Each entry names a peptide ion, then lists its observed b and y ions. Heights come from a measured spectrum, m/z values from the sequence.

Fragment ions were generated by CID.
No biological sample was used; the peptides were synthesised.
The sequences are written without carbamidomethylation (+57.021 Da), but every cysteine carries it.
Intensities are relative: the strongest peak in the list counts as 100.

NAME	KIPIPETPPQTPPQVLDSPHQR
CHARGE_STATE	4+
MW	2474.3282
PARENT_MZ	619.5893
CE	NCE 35
#m/z | RelativeIntensity | Annotation
242.186 | 1 | b2
390.237 | 2 | b7 2+
425.226 | 5 | y11 3+
438.763 | 2 | b8 2+
452.323 | 6 | b4
458.909 | 2 | y12 3+
487.289 | 2 | b9 2+
533.946 | 3 | y14 3+
537.289 | 2 | y4
540.283 | 2 | y9 2+
549.376 | 1 | b5
551.319 | 3 | b10 2+
566.297 | 100 | y15 3+
588.810 | 3 | y10 2+
599.980 | 8 | y16 3+
601.843 | 10 | b11 2+
637.336 | 11 | y11 2+
650.369 | 1 | b12 2+
675.345 | 24 | y18 3+
678.419 | 3 | b6
687.860 | 7 | y12 2+
739.348 | 8 | y6
745.390 | 13 | y20 3+
751.889 | 3 | y13 2+
762.925 | 2 | b14 2+
779.466 | 23 | b7
783.085 | 2 | y21 3+
800.416 | 19 | y14 2+
848.942 | 8 | y15 2+
899.466 | 1 | y16 2+
926.514 | 1 | b17 2+
//

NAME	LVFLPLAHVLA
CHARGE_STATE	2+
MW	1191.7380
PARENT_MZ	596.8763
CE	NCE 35
#m/z | RelativeIntensity | Annotation
213.160 | 7 | b2
360.228 | 40 | b3
439.266 | 4 | y4
446.276 | 7 | b8 2+
473.312 | 23 | b4
490.800 | 11 | y9 2+
495.810 | 20 | b9 2+
510.303 | 2 | y5
552.352 | 10 | b10 2+
623.388 | 1 | y6
683.449 | 2 | b6
720.440 | 100 | y7
754.486 | 4 | b7
833.524 | 16 | y8
891.545 | 8 | b8
980.593 | 53 | y9
990.614 | 18 | b9
1103.698 | 1 | b10
//

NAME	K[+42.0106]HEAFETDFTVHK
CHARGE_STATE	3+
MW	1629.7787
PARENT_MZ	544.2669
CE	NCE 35
#m/z | RelativeIntensity | Annotation
219.111 | 1 | b3 2+
242.648 | 5 | y4 2+
254.629 | 2 | b4 2+
284.172 | 15 | y2
308.172 | 38 | b2
316.182 | 40 | y5 2+
328.164 | 10 | b5 2+
373.695 | 15 | y6 2+
383.240 | 28 | y3
392.685 | 36 | b6 2+
424.219 | 73 | y7 2+
437.214 | 11 | b3
443.209 | 22 | b7 2+
484.288 | 57 | y4
488.740 | 7 | y8 2+
500.722 | 20 | b8 2+
508.251 | 49 | b4
562.275 | 12 | y9 2+
574.256 | 7 | b9 2+
597.793 | 11 | y10 2+
624.780 | 12 | b10 2+
631.356 | 85 | y5
655.320 | 75 | b5
662.314 | 39 | y11 2+
674.314 | 1 | b11 2+
730.844 | 28 | y12 2+
742.844 | 76 | b12 2+
746.383 | 77 | y6
784.362 | 100 | b6
847.431 | 66 | y7
885.410 | 10 | b7
976.473 | 8 | y8
1000.437 | 36 | b8
1123.542 | 1 | y9
1147.505 | 2 | b9
1347.622 | 6 | b11
//

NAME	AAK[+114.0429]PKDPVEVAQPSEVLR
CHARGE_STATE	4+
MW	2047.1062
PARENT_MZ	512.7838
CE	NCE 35
#m/z | RelativeIntensity | Annotation
175.119 | 4 | y1
258.661 | 1 | y4 2+
288.203 | 6 | y2
350.703 | 87 | y6 2+
363.201 | 10 | b6 2+
383.880 | 7 | b10 3+
385.219 | 30 | b3
387.271 | 20 | y3
407.559 | 31 | b11 3+
411.727 | 3 | b7 2+
414.732 | 4 | y7 2+
450.251 | 59 | y8 2+
461.261 | 49 | b8 2+
482.596 | 17 | b13 3+
499.785 | 9 | y9 2+
516.314 | 2 | y4
525.783 | 18 | b9 2+
554.621 | 1 | b15 3+
555.305 | 32 | y15 3+
564.306 | 3 | y10 2+
575.317 | 36 | b10 2+
587.644 | 4 | b16 3+
603.346 | 16 | y5
610.367 | 36 | b5
613.841 | 41 | y11 2+
625.339 | 17 | b17 3+
636.018 | 4 | y16 3+
659.697 | 3 | y17 3+
662.367 | 5 | y12 2+
674.865 | 100 | b12 2+
700.399 | 56 | y6
719.880 | 2 | y13 2+
723.391 | 12 | b13 2+
725.394 | 11 | b6
766.907 | 3 | b14 2+
822.447 | 2 | b7
828.457 | 2 | y7
831.428 | 5 | b15 2+
921.515 | 2 | b8
//

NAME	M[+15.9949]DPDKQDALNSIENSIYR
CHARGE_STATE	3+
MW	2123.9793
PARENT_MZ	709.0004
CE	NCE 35
#m/z | RelativeIntensity | Annotation
226.137 | 2 | y3 2+
263.070 | 4 | b2
269.653 | 2 | y4 2+
326.674 | 2 | y5 2+
338.182 | 17 | y2
360.122 | 2 | b3
423.669 | 3 | b7 2+
447.738 | 5 | y7 2+
451.266 | 11 | y3
459.187 | 11 | b8 2+
475.149 | 3 | b4
491.254 | 4 | y8 2+
515.729 | 16 | b9 2+
538.298 | 14 | y4
548.275 | 13 | y9 2+
572.751 | 21 | b10 2+
603.244 | 10 | b5
604.817 | 11 | y10 2+
616.267 | 55 | b11 2+
640.336 | 6 | y11 2+
652.341 | 45 | y5
672.809 | 32 | b12 2+
697.849 | 71 | y12 2+
731.303 | 3 | b6
737.330 | 31 | b13 2+
761.878 | 3 | y13 2+
781.384 | 100 | y6
794.351 | 22 | b14 2+
825.926 | 5 | y14 2+
837.867 | 12 | b15 2+
846.330 | 11 | b7
883.439 | 9 | y15 2+
894.468 | 42 | y7
917.367 | 17 | b8
931.966 | 23 | y16 2+
975.941 | 14 | b17 2+
981.500 | 22 | y8
989.479 | 8 | y17 2+
1030.451 | 27 | b9
1095.543 | 13 | y9
1144.494 | 7 | b10
1208.627 | 2 | y10
1231.526 | 2 | b11
//

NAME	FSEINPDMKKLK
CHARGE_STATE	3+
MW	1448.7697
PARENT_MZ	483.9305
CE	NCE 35
#m/z | RelativeIntensity | Annotation
235.108 | 11 | b2
260.197 | 1 | y2
364.150 | 3 | b3
381.731 | 12 | y6 2+
388.292 | 1 | y3
477.234 | 2 | b4
487.279 | 4 | y8 2+
543.821 | 21 | y9 2+
591.277 | 1 | b5
595.797 | 1 | b10 2+
608.342 | 100 | y10 2+
647.427 | 3 | y5
651.858 | 39 | y11 2+
652.339 | 39 | b11 2+
973.550 | 3 | y8
//

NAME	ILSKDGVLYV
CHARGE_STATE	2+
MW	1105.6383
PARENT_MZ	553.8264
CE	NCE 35
#m/z | RelativeIntensity | Annotation
227.175 | 29 | b2
281.150 | 36 | y2
314.207 | 3 | b3
394.234 | 9 | y3
413.755 | 3 | b8 2+
440.742 | 3 | y8 2+
442.302 | 5 | b4
495.287 | 65 | b9 2+
497.284 | 10 | y9 2+
614.351 | 3 | b6
665.350 | 2 | y6
713.419 | 22 | b7
793.445 | 5 | y7
826.503 | 62 | b8
880.477 | 100 | y8
989.567 | 14 | b9
993.562 | 5 | y9
//

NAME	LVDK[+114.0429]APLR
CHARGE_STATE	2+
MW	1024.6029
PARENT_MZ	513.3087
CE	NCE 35
#m/z | RelativeIntensity | Annotation
175.119 | 5 | y1
213.160 | 12 | b2
228.650 | 35 | y4 2+
288.203 | 2 | y2
328.187 | 5 | b3
349.719 | 7 | y5 2+
385.256 | 43 | y3
407.233 | 42 | y6 2+
426.253 | 1 | b7 2+
456.293 | 100 | y4
570.325 | 14 | b4
641.362 | 24 | b5
698.431 | 14 | y5
738.414 | 2 | b6
813.458 | 69 | y6
851.499 | 5 | b7
912.526 | 2 | y7
//

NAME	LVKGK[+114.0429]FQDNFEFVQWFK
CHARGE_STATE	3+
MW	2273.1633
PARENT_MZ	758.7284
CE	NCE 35
#m/z | RelativeIntensity | Annotation
240.634 | 1 | y3 2+
294.181 | 8 | y2
320.711 | 2 | b5 2+
341.255 | 4 | b3
354.197 | 2 | y5 2+
398.276 | 6 | b4
427.732 | 9 | y6 2+
458.274 | 8 | b7 2+
480.261 | 33 | y3
492.253 | 3 | y7 2+
515.788 | 18 | b8 2+
565.787 | 7 | y8 2+
572.809 | 38 | b9 2+
608.319 | 42 | y4
622.809 | 2 | y9 2+
640.414 | 27 | b5
646.343 | 48 | b10 2+
680.322 | 9 | y10 2+
707.388 | 52 | y5
710.865 | 100 | b11 2+
744.351 | 17 | y11 2+
784.399 | 22 | b12 2+
787.482 | 24 | b6
817.886 | 15 | y12 2+
833.933 | 16 | b13 2+
854.456 | 91 | y6
897.962 | 21 | b14 2+
915.541 | 13 | b7
938.954 | 4 | y13 2+
967.465 | 43 | y14 2+
983.499 | 88 | y7
991.002 | 4 | b15 2+
1030.568 | 13 | b8
1031.513 | 55 | y15 2+
1064.536 | 21 | b16 2+
1081.047 | 12 | y16 2+
1130.567 | 27 | y8
1144.611 | 5 | b9
1244.610 | 8 | y9
1291.679 | 1 | b10
1359.637 | 7 | y10
1420.722 | 1 | b11
//

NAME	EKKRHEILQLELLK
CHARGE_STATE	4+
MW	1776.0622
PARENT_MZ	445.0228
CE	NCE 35
#m/z | RelativeIntensity | Annotation
147.113 | 2 | y1
187.144 | 2 | y3 2+
251.665 | 1 | y4 2+
260.197 | 4 | y2
308.207 | 11 | y5 2+
340.204 | 20 | b5 2+
345.542 | 19 | b8 3+
372.237 | 2 | y6 2+
373.281 | 36 | y3
386.240 | 1 | b3
388.228 | 100 | b9 3+
404.725 | 3 | b6 2+
412.583 | 3 | y10 3+
425.923 | 40 | b10 3+
428.779 | 43 | y7 2+
461.267 | 3 | b7 2+
468.937 | 37 | b11 3+
485.321 | 1 | y8 2+
502.324 | 31 | y4
506.631 | 8 | b12 3+
507.315 | 2 | y12 3+
517.809 | 14 | b8 2+
542.341 | 1 | b4
544.326 | 3 | b13 3+
549.842 | 1 | y9 2+
581.838 | 54 | b9 2+
615.408 | 37 | y5
618.372 | 1 | y10 2+
638.380 | 21 | b10 2+
702.902 | 4 | b11 2+
743.466 | 4 | y6
759.444 | 3 | b12 2+
//

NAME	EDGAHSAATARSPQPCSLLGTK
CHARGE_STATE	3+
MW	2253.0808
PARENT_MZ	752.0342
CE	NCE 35
#m/z | RelativeIntensity | Annotation
305.182 | 4 | y3
418.266 | 2 | y4
438.236 | 1 | y8 2+
510.194 | 6 | b5
534.247 | 2 | b11 2+
550.792 | 5 | y10 2+
577.763 | 2 | b12 2+
594.308 | 1 | y11 2+
597.226 | 5 | b6
618.382 | 2 | y6
668.263 | 4 | b7
672.359 | 10 | y12 2+
690.319 | 8 | b14 2+
707.877 | 13 | y13 2+
739.301 | 2 | b8
758.401 | 11 | y14 2+
778.413 | 1 | y7
793.920 | 38 | y15 2+
818.860 | 2 | b16 2+
829.438 | 56 | y16 2+
840.348 | 2 | b9
862.376 | 1 | b17 2+
872.954 | 100 | y17 2+
875.466 | 19 | y8
911.385 | 4 | b10
918.918 | 6 | b18 2+
941.484 | 25 | y18 2+
975.460 | 6 | b19 2+
977.002 | 2 | y19 2+
1003.524 | 2 | y9
1005.513 | 4 | y20 2+
1054.495 | 5 | b21 2+
1100.577 | 6 | y10
1187.609 | 4 | y11
//

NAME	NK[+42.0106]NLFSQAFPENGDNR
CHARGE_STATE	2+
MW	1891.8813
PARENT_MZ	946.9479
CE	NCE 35
#m/z | RelativeIntensity | Annotation
289.162 | 2 | y2
399.199 | 1 | b3
461.210 | 2 | y4
512.283 | 4 | b4
575.253 | 6 | y5
659.351 | 6 | b5
659.825 | 1 | b11 2+
704.296 | 2 | y6
746.383 | 2 | b6
801.349 | 100 | y7
874.442 | 4 | b7
889.926 | 2 | y15 2+
1019.454 | 13 | y9
1092.547 | 38 | b9
1147.513 | 5 | y10
1234.545 | 14 | y11
1318.643 | 3 | b11
1381.613 | 8 | y12
1432.686 | 2 | b12
1494.697 | 3 | y13
1604.734 | 2 | b14
1608.740 | 5 | y14
//

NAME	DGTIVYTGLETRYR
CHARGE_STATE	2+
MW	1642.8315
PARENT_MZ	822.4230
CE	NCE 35
#m/z | RelativeIntensity | Annotation
338.182 | 1 | y2
579.799 | 2 | y9 2+
595.331 | 7 | y4
629.333 | 2 | y10 2+
685.875 | 1 | y11 2+
724.374 | 1 | y5
736.399 | 2 | y12 2+
764.910 | 100 | y13 2+
894.479 | 2 | y7
995.527 | 3 | y8
1158.590 | 3 | y9
1306.664 | 1 | b12
1469.727 | 3 | b13
//

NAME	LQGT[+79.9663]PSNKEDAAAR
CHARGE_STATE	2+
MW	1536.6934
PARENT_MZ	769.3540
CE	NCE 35
#m/z | RelativeIntensity | Annotation
242.150 | 8 | b2
246.156 | 2 | y2
299.171 | 1 | b3
317.193 | 3 | y3
388.230 | 29 | y4
480.185 | 2 | b4
481.239 | 2 | y9 2+
503.257 | 9 | y5
529.765 | 15 | y10 2+
611.261 | 3 | b11 2+
632.300 | 9 | y6
646.780 | 2 | b12 2+
648.783 | 17 | y12 2+
664.270 | 3 | b6
760.395 | 25 | y7
874.438 | 8 | y8
906.408 | 3 | b8
961.470 | 2 | y9
1035.451 | 2 | b9
1058.522 | 100 | y10
1150.478 | 13 | b10
1221.515 | 1 | b11
1292.552 | 1 | b12
1296.558 | 3 | y12
1363.589 | 2 | b13
//